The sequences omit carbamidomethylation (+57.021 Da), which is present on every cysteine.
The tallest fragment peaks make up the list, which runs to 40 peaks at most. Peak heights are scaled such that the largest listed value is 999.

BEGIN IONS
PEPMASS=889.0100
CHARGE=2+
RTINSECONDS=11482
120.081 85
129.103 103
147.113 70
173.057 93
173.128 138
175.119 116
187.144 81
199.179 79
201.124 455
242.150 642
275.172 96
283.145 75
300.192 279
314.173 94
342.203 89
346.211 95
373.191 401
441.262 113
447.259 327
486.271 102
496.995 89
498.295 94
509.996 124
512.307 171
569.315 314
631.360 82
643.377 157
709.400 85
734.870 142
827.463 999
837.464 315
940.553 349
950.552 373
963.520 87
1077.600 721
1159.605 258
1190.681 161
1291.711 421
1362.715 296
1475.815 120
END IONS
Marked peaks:
- y1-H2O, 129.103
- y1, 147.113
- VT-CO internal, 173.128
- VT internal, 201.124
- b2, 242.150
- y2, 275.172
- y3, 346.211
- b3, 373.191
- y4, 447.259
- b4, 486.271
- b5-H2O, 569.315
- y6, 643.377
- y8, 827.463
- b7, 837.464
- y9, 940.553
- b8, 950.552
- y10, 1077.600
- y11, 1190.681
Peptide candidates: {"LQMITIHLPSPVTAQK": "99%"}
Elemental formula: C80H137N21O22S
Error: +4.9 ppm
Matched intensity: 65%
Order not fixed by the main ion series: L1-Q2, P9-S10, P11-V12

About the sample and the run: The biological material was derived from Homo sapiens. Conditions of this sample: strain: HEK293T; material: cells; method: Q Exactive, data-dependent MS/MS. Fragmented using HCD.